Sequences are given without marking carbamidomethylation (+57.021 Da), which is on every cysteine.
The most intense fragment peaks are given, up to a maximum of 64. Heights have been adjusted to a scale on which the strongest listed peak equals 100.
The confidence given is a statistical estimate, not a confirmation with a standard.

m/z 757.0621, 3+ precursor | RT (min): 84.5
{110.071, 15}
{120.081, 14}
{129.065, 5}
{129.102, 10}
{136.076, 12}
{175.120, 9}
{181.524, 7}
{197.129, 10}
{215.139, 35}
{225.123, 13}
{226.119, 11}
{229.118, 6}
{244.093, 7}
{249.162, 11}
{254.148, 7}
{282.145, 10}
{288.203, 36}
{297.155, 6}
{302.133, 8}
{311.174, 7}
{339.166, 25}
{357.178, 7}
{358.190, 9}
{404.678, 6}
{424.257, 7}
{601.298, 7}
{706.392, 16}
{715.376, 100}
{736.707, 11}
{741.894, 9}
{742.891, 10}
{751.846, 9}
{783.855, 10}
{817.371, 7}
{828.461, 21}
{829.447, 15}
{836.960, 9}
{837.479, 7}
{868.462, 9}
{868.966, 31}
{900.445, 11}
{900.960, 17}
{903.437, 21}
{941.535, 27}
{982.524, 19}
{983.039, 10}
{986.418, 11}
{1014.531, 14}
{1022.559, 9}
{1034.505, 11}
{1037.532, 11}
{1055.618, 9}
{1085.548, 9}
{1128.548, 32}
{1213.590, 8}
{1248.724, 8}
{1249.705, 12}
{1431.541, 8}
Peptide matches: {"ELGGLGM[+15.9949]LSM[+15.9949]GHILIPQSDLR": "90%"}
Modified residues: oxidation on M7 and oxidation on M10
Chemical formula: C97H165N27O31S2
Monoisotopic mass: 2268.1606 Da
Mass error: +1.7 ppm
Matched intensity: 42%
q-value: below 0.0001
Measured neutral mass: 2268.164 Da
Order not shown by the fragments: E1-G4, L5-L8, S9-I13, P16-D19
Peaks accounted for:
{110.071, 15} <immonium H>
{120.081, 14} <?>
{129.065, 5} <?>
{129.102, 10} <?>
{136.076, 12} <?>
{175.120, 9} <y1>
{181.524, 7} <?>
{197.129, 10} <?>
{215.139, 35} <a2>
{225.123, 13} <b2-H2O>
{226.119, 11} <internal-PQ>
{229.118, 6} <internal-DL>
{244.093, 7} <?>
{249.162, 11} <?>
{254.148, 7} <?>
{282.145, 10} <b3-H2O>
{288.203, 36} <y2>
{297.155, 6} <?>
{302.133, 8} <?>
{311.174, 7} <?>
{339.166, 25} <b4-H2O>
{357.178, 7} <b4>
{358.190, 9} <y6^2>
{404.678, 6} <?>
{424.257, 7} <?>
{601.298, 7} <y5-NH3>
{706.392, 16} <?>
{715.376, 100} <y6>
{736.707, 11} <?>
{741.894, 9} <y13^2>
{742.891, 10} <?>
{751.846, 9} <?>
{783.855, 10} <?>
{817.371, 7} <?>
{828.461, 21} <y7>
{829.447, 15} <?>
{836.960, 9} <?>
{837.479, 7} <?>
{868.462, 9} <?>
{868.966, 31} <?>
{900.445, 11} <?>
{900.960, 17} <?>
{903.437, 21} <?>
{941.535, 27} <y8>
{982.524, 19} <?>
{983.039, 10} <?>
{986.418, 11} <?>
{1014.531, 14} <?>
{1022.559, 9} <?>
{1034.505, 11} <?>
{1037.532, 11} <?>
{1055.618, 9} <?>
{1085.548, 9} <?>
{1128.548, 32} <?>
{1213.590, 8} <?>
{1248.724, 8} <?>
{1249.705, 12} <?>
{1431.541, 8} <?>

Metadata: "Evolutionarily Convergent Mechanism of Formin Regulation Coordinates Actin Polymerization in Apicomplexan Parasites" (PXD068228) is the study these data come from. This one is from Toxoplasma gondii ME49. The digestion used trypsin. Measured on Orbitrap Eclipse.